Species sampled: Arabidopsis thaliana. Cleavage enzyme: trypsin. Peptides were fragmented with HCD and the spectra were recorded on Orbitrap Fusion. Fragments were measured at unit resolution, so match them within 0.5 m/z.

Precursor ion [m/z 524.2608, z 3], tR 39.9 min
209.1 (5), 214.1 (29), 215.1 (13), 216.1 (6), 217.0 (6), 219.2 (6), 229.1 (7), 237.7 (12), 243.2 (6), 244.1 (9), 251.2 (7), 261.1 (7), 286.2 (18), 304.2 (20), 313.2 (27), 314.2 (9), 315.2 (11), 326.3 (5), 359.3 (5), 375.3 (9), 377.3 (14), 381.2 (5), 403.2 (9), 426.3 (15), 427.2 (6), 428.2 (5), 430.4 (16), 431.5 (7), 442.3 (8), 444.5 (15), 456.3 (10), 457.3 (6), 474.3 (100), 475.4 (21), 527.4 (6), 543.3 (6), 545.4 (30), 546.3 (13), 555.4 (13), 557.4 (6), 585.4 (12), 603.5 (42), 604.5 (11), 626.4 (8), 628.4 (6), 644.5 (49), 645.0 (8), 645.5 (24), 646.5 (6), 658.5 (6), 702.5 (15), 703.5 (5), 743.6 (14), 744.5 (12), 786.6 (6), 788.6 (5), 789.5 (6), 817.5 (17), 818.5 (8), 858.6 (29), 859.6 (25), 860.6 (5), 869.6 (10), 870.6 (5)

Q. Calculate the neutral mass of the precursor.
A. A neutral mass of 1569.761 Da follows from (m/z − 1.00728) × 3.

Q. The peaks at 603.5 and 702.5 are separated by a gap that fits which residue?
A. Peak-to-peak difference 99.0; matches valine (V), residue mass 99.1.

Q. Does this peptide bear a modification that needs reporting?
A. No modification to report.

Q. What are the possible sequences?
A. VNVIEAQDVEPSDR [99%]

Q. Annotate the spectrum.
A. 214.1 (b2) | 237.7 (y4 2+) | 313.2 (b3) | 359.3 (y3-H2O) | 377.3 (y3) | 426.3 (b4) | 427.2 (b4 isotope) | 456.3 (y4-H2O) | 474.3 (y4) | 475.4 (y4 isotope) | 555.4 (b5) | 585.4 (y5-H2O) | 603.5 (y5) | 604.5 (y5 isotope) | 626.4 (b6) | 702.5 (y6) | 703.5 (y6 isotope) | 817.5 (y7) | 818.5 (y7 isotope) | 869.6 (b8) | 870.6 (b8 isotope)

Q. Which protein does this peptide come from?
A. FT-interacting protein 1 (FTIP1, Q9FL59), residues 221 to 234.

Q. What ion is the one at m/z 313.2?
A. m/z 313.2 = b3; the first 3 residues (VNV), charge 1+.